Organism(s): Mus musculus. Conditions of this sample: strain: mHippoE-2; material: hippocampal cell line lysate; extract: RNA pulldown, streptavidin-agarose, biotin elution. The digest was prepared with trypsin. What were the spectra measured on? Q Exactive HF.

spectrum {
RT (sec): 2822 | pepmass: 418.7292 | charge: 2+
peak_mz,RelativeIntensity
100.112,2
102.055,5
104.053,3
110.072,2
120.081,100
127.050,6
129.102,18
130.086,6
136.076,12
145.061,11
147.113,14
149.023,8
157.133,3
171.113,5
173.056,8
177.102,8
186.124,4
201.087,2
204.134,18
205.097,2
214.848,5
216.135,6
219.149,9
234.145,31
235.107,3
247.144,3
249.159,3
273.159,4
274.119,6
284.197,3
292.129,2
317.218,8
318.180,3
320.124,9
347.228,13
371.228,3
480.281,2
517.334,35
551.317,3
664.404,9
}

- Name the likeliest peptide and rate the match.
  * DGFVALSK [0.98]

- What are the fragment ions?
  y1 +K 147.113
y2 +S 234.145
y3 +L 347.228
y5 +VA 517.334
y6 +F 664.404
b2 +DG 173.056
b3 +F 320.124
y1-H2O 129.102
y1-NH3 130.086
y2-H2O 216.135
a2 145.061
a3 292.129
int. VA 171.113
int. GF-CO 177.102
int. GF 205.097
int. FV-CO 219.149
int. FV 247.144
int. VAL 284.197
int. FVA 318.180
int. VALS 371.228
F immonium 120.081

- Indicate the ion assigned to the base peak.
  m/z 120.081 = F immonium; the immonium ion of phenylalanine.

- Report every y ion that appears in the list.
  y1, y2, y3, y5 and y6.

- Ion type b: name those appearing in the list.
  b2 and b3.